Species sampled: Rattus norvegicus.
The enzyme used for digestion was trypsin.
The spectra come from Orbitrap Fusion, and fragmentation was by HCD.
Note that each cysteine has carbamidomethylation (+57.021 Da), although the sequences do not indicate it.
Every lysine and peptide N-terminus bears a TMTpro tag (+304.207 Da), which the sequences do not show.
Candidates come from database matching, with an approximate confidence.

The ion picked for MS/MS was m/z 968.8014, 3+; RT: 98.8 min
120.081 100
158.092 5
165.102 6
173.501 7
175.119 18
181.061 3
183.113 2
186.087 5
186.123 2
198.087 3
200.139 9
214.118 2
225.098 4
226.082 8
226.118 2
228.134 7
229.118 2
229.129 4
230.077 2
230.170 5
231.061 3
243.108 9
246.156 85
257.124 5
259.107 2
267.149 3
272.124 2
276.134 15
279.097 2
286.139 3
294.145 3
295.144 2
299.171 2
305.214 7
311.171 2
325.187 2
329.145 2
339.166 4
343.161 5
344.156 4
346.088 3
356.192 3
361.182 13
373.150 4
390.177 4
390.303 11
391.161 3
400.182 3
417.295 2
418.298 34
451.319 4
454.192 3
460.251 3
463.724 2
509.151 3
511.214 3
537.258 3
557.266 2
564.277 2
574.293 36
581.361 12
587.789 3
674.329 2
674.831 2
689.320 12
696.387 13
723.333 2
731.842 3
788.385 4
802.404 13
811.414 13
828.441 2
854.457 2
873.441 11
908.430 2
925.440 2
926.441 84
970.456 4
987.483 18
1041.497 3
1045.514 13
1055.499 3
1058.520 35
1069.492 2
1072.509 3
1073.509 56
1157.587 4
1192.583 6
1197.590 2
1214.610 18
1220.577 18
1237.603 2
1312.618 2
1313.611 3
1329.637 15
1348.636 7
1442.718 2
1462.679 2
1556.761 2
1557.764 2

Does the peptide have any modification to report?
No, nothing to report.

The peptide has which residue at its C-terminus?
Arginine (R)

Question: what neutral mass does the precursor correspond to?
M = (m/z − 1.00728) × 3 = 2903.382 Da.

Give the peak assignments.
[(120.08, "F immonium"), (158.09, "y1-NH3"), (175.12, "y1"), (186.09, "internal AN"), (186.12, "internal NV-CO"), (200.14, "internal NL-CO"), (214.12, "internal NV"), (228.13, "internal NL"), (229.12, "internal LD"), (229.13, "y2-NH3"), (230.08, "internal DN"), (231.06, "internal DD"), (243.11, "internal QN"), (246.16, "y2"), (257.12, "internal ANA"), (267.15, "internal FF-CO"), (272.12, "internal DGV"), (276.13, "internal FQ"), (279.10, "internal YD"), (286.14, "internal LDG"), (295.14, "internal FF"), (299.17, "internal NAL"), (305.21, "cleaved tag"), (329.15, "internal DNV"), (343.16, "internal NLD"), (344.16, "y3-NH3"), (346.09, "internal DDD"), (356.19, "internal QNL"), (361.18, "y3"), (390.18, "internal FQN"), (390.30, "a1"), (400.18, "internal NLDG"), (418.30, "b1"), (460.25, "y4"), (509.15, "internal YDDD"), (557.27, "y5-NH3"), (574.29, "y5"), (581.36, "b2"), (689.32, "y6"), (696.39, "b3"), (802.40, "y7"), (811.41, "b4"), (873.44, "y8"), (908.43, "b5-H2O"), (926.44, "b5"), (970.46, "y9-NH3"), (987.48, "y9"), (1041.50, "y10-NH3"), (1045.51, "a6"), (1055.50, "b6-H2O"), (1058.52, "y10"), (1073.51, "b6"), (1157.59, "y11"), (1192.58, "a7"), (1197.59, "y12-NH3"), (1214.61, "y12"), (1220.58, "b7"), (1312.62, "y13-NH3"), (1313.61, "y13-NH3 iso1"), (1329.64, "y13"), (1348.64, "b8"), (1442.72, "y14"), (1462.68, "b9"), (1556.76, "y15"), (1557.76, "b10-H2O")]

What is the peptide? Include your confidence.
IYDDDFFQNLDGVANALDNVDAR (high)

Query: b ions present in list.
b1, b2, b3, b4, b5, b6, b7, b8 and b9.